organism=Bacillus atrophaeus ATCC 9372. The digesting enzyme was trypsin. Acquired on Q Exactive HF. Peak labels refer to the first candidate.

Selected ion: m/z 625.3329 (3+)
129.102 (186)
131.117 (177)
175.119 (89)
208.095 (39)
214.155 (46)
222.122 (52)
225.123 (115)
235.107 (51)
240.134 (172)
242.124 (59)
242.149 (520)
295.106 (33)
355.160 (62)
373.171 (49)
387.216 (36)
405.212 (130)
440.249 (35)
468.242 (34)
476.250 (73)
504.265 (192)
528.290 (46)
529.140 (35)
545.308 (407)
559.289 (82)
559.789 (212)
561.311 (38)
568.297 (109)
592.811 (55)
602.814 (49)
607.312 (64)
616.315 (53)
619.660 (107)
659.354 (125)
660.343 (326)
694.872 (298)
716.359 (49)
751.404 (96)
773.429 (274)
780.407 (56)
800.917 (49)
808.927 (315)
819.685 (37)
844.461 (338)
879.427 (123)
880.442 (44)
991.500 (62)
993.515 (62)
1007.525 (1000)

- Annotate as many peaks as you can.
  175.119 (y1 +R); 602.814 (y9++); 659.354 (y10++ +L); 694.872 (y11++ +A); 808.927 (y13++ +DI); 373.171 (b3 +EKD); 240.134 (b2-H2O); 355.160 (b3-H2O); 468.242 (b4-H2O); 716.359 (b12-H2O++); 619.660 (precursor-NH3+++)

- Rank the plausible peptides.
  #1 EKDIALDLHEREHLR 99%

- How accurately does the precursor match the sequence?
  The theoretical value, m/z 625.3341, yields a relative error of -2.0 ppm.

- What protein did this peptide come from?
  Zinc finger DksA/TraR C4-type domain-containing protein (BATR1942_13230, A0ABN3ZFH5), residues 63 to 77.